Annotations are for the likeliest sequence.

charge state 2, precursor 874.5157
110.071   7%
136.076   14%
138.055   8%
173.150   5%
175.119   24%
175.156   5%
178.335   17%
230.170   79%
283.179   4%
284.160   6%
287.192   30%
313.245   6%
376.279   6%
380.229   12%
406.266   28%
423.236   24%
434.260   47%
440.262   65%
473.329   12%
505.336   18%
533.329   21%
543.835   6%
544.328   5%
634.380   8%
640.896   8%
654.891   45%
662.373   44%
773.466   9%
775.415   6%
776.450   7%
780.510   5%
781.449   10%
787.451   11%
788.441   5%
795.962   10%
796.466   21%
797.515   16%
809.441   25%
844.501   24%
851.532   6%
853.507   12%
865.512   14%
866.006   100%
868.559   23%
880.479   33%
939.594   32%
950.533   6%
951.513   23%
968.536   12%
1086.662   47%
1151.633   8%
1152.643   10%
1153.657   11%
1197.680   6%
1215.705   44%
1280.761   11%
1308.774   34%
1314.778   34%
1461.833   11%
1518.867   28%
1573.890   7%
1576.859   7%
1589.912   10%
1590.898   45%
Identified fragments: y1 = 175.119; whole tag = 230.170; b1 = 287.192; a2 = 406.266; y4-NH3 = 423.236; b2 = 434.260; y4 = 440.262; a3 = 505.336; b3 = 533.329; y8²⁺ = 543.835; a4 = 634.380; b8²⁺ = 654.891; b4 = 662.373; a5 = 781.449; y5 = 797.515; b5 = 809.441; y6-NH3 = 851.532; prec-H2O²⁺ = 865.512; prec-NH3²⁺ = 866.006; y6 = 868.559; b6 = 880.479; y7 = 939.594; b7 = 951.513; y8 = 1086.662; y9 = 1215.705; b8 = 1308.774; y10 = 1314.778; y11 = 1461.833
Proposed peptide: [+229.1629]-GFVEFAAK[+229.1629]PPAR (0.99)
Modifications: a TMT 6/10/11-plex tag on the N-terminus and a TMT 6/10/11-plex tag on K8 | Mass error: -1.0 ppm | Intensity explained: 70% | Bonds covered: 9 of 11 | Source protein: Paraspeckle component 1 (PSPC1, Q8WXF1) | Residues the ladder does not order: P9-A11

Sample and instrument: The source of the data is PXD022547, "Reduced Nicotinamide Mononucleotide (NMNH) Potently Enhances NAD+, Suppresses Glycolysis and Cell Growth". Derived from Homo sapiens. Sample details: material: cultured cells. Proteins were cut into peptides with trypsin. Which instrument and fragmentation? Orbitrap Fusion Lumos and HCD.